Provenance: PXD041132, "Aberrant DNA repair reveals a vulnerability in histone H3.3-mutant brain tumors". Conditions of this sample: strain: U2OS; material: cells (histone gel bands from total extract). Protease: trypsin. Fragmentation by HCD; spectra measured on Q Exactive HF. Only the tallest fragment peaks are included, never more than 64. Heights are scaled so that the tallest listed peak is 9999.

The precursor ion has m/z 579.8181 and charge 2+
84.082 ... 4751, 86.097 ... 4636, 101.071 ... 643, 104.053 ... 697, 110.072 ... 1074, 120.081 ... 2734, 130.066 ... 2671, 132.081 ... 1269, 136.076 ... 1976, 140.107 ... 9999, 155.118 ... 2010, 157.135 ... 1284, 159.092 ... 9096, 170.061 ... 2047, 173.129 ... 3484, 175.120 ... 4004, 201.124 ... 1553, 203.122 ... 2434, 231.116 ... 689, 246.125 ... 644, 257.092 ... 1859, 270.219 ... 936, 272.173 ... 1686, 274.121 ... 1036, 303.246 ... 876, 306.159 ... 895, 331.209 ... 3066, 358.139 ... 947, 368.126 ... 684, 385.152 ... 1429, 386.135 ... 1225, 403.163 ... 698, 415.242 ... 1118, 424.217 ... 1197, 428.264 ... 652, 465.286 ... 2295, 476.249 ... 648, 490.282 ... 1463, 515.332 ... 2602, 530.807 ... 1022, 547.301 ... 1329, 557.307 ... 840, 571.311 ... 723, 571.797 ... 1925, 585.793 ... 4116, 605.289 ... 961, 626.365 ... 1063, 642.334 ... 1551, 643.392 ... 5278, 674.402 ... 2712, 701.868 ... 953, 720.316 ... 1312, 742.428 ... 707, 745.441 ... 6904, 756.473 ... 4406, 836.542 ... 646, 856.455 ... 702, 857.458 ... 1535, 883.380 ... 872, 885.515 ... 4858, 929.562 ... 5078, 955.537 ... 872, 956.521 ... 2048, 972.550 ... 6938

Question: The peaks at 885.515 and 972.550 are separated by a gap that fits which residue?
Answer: The gap amounts to 87.035; the matching residue is serine (S) at residue mass 87.032.

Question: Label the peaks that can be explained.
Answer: 175.120 = y1 +R, 331.209 = y3 +GV, 515.332 = y4 +K(prop), 643.392 = y5 +Q, 756.473 = y6 +I, 885.515 = y7 +E, 972.550 = y8 +S, 274.121 = b2 +WS, 403.163 = b3 +E, 626.365 = y5-17, 385.152 = b3-18, 246.125 = a2, 571.311 = p-17(2+), 86.097 = imm L/I, 101.071 = imm Q, 159.092 = imm W

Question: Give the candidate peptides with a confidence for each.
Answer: WSEIQK(prop)GVR (90%)

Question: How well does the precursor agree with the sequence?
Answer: Referenced to the computed m/z of 579.8169, the error is +2.0 ppm.

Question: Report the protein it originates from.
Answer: N-acylneuraminate cytidylyltransferase (CMAS, Q8NFW8), residues 180 to 188.